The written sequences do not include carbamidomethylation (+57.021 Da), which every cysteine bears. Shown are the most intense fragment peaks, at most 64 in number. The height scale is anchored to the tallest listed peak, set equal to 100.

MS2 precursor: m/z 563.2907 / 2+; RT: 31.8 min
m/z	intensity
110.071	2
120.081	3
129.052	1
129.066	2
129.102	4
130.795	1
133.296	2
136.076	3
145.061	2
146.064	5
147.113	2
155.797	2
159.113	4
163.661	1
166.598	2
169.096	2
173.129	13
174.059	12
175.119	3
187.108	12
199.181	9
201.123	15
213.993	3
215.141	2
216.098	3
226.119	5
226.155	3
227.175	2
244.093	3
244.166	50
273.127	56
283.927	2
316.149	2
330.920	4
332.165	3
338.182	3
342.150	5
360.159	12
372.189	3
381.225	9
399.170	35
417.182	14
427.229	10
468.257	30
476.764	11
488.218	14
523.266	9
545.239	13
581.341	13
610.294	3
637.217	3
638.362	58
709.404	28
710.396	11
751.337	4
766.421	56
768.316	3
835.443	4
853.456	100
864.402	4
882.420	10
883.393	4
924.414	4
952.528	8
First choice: [Acetyl]-MVSGAGISHPK (0.99)
Modifications: acetylation on the N-terminus
Error: +1.8 ppm
Intensity explained: 87%
Order not shown by the fragments: none
Fragment assignments:
110.071	2	imm(H)
120.081	3	unknown
129.052	1	unknown
129.066	2	internal GA
129.102	4	y1-H2O+
130.795	1	unknown
133.296	2	unknown
136.076	3	unknown
145.061	2	internal SG
146.064	5	a1+
147.113	2	y1+
155.797	2	unknown
159.113	4	internal VS-CO
163.661	1	unknown
166.598	2	unknown
169.096	2	internal VS-H2O
173.129	13	internal IS-CO
174.059	12	b1+
175.119	3	unknown
187.108	12	internal VS
199.181	9	unknown
201.123	15	internal IS
213.993	3	unknown
215.141	2	unknown
216.098	3	internal SGA
226.119	5	unknown
226.155	3	y2-H2O+
227.175	2	unknown
244.093	3	unknown
244.166	50	y2+
273.127	56	b2+
283.927	2	unknown
316.149	2	unknown
330.920	4	unknown
332.165	3	a3+
338.182	3	internal ISH
342.150	5	b3-H2O+
360.159	12	b3+
372.189	3	unknown
381.225	9	y3+
399.170	35	b4-H2O+
417.182	14	b4+
427.229	10	y9++
468.257	30	y4+
476.764	11	y10++
488.218	14	b5+
523.266	9	unknown
545.239	13	b6+
581.341	13	y5+
610.294	3	unknown
637.217	3	unknown
638.362	58	y6+
709.404	28	y7+
710.396	11	unknown
751.337	4	unknown
766.421	56	y8+
768.316	3	unknown
835.443	4	y9-H2O+
853.456	100	y9+
864.402	4	b9-H2O+
882.420	10	b9+
883.393	4	unknown
924.414	4	unknown
952.528	8	y10+

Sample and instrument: Species: Homo sapiens. Digestion of the proteins employed trypsin. Fragmentation type: HCD.